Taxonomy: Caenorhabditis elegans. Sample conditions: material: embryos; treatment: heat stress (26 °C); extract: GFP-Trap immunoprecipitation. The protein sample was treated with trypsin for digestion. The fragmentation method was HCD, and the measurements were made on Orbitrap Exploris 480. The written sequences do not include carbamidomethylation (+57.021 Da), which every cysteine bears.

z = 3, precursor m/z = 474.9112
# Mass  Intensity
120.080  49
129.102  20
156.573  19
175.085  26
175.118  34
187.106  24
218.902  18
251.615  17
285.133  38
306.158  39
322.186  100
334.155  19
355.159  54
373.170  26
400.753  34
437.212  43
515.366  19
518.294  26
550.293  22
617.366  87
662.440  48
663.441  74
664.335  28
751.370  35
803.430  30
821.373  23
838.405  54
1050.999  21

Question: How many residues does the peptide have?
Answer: The peptide has 13 residues.

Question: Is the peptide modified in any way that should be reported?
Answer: Negative.

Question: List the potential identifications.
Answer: VDASVLSSNLDFR (99%)

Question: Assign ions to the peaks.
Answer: 120.080 imm. F; 175.118 y1; 187.106 a2; 322.186 y2; 355.159 b4-18; 373.170 b4; 437.212 y3; 550.293 y4; 664.335 y5; 751.370 y6; 821.373 y7-17; 838.405 y7

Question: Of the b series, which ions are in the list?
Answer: b4.

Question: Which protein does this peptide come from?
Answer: Tetratricopeptide repeat protein 28 (ags-3, Q19955), residues 436 to 448 (other genes whose proteins hold it: 1).